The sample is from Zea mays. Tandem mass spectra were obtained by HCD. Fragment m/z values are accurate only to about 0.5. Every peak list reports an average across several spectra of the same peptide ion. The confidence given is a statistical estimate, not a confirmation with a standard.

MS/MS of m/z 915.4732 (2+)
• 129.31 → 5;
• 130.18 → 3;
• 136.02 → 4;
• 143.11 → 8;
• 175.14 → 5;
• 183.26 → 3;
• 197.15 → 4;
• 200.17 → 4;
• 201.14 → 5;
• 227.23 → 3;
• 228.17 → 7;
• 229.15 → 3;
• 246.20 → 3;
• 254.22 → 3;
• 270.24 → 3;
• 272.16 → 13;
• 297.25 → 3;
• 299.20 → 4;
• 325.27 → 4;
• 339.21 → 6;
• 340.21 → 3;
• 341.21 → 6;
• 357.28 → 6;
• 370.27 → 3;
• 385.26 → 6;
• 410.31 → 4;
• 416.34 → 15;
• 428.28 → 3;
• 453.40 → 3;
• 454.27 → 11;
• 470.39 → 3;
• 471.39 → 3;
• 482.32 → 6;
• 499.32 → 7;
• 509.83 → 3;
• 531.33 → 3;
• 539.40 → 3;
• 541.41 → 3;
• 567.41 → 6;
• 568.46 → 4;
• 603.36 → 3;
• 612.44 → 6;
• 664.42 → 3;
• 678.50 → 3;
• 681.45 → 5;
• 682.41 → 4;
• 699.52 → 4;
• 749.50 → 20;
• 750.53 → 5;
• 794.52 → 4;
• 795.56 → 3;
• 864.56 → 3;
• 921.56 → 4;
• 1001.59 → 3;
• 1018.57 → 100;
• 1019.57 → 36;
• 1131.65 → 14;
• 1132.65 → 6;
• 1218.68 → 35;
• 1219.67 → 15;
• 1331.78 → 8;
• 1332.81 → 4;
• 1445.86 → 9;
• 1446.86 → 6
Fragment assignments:
m/z 175.14: y1 +R
m/z 246.20: y2 +A
m/z 416.34: y4 +AV
m/z 531.33: y5 +D
m/z 678.50: y6 +F
m/z 749.50: y7 +A
m/z 864.56: y8 +D
m/z 921.56: y9 +G
m/z 1018.57: y10 +P
m/z 509.83: y10^2
m/z 1131.65: y11 +L
m/z 1218.68: y12 +S
m/z 1331.78: y13 +L
m/z 1445.86: y14 +N
m/z 143.11: b2 +AA
m/z 272.16: b3 +E
m/z 385.26: b4 +I
m/z 499.32: b5 +N
m/z 612.44: b6 +L
m/z 699.52: b7 +S
m/z 228.17: y2-H2O
m/z 1001.59: y10-NH3
m/z 254.22: b3-H2O
m/z 482.32: b5-NH3
m/z 681.45: b7-H2O
m/z 794.52: b8-H2O
m/z 357.28: a4
m/z 750.53: y7 13C
m/z 1019.57: y10 13C
m/z 1132.65: y11 13C
m/z 1219.67: y12 13C
m/z 1332.81: y13 13C
m/z 1446.86: y14 13C
Possible sequences:
  AAEINLSLPGDAFDAVAR	0.99
Modified residues: none; Chemical formula: C80H128N22O27; Share of listed intensity explained: 76%; Backbone bonds with an ion: 15 of 17